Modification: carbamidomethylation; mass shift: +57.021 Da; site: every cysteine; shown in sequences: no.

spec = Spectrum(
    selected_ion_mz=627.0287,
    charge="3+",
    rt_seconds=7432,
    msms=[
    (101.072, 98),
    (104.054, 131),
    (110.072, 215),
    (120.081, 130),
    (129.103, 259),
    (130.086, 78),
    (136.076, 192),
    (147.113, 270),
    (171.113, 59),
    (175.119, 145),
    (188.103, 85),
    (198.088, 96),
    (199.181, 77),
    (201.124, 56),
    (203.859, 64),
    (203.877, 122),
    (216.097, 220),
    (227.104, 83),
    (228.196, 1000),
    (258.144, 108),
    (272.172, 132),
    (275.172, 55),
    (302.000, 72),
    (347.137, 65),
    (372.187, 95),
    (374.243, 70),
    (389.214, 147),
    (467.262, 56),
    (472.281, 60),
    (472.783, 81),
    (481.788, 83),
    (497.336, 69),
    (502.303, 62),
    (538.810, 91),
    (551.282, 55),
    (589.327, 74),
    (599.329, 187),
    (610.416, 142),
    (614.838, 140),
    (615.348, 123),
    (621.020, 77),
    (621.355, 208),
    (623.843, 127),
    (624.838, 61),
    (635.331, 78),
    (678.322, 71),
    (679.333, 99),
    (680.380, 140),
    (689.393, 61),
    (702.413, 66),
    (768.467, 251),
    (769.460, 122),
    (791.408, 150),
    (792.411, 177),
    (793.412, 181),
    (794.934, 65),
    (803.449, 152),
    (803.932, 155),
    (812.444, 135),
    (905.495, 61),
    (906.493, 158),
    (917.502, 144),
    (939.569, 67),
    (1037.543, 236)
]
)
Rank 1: RVQLLHSQNTSLINQK
Certainty: good, 90%
Modified residues: none
Chemical formula: C80H139N27O25
Theoretical neutral mass: 1878.0435 Da
Matched intensity: 38%
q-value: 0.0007
Peptide ends: one end was not made by the enzyme
Labelled peaks: 101.072 immonium Q, 110.072 immonium H, 129.103 y1-H2O, 130.086 y1-NH3, 147.113 y1, 258.144 y2-NH3, 275.172 y2, 372.187 y3-NH3, 389.214 y3, 472.783 b8-H2O^2+, 481.788 b8^2+, 502.303 y4, 538.810 b9^2+, 589.327 b10^2+, 610.416 b5, 621.020 precursor-H2O^3+, 621.355 precursor-NH3^3+, 623.843 b11-H2O^2+, 635.331 y11^2+, 680.380 b12-H2O^2+, 689.393 b12^2+, 702.413 y6, 803.449 y7, 803.932 y14-NH3^2+, 812.444 y14^2+, 917.502 y8

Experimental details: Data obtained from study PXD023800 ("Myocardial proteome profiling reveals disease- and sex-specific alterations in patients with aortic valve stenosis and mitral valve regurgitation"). Organism(s): Homo sapiens. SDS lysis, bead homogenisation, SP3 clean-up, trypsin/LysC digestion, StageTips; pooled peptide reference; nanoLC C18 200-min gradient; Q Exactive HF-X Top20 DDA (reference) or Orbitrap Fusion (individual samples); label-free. Sample conditions: run type: pooled QC; method: Q Exactive HF-X, label-free data-dependent acquisition, unfractionated. The peptides come from proteins digested with trypsin. Method used for fragmentation: HCD.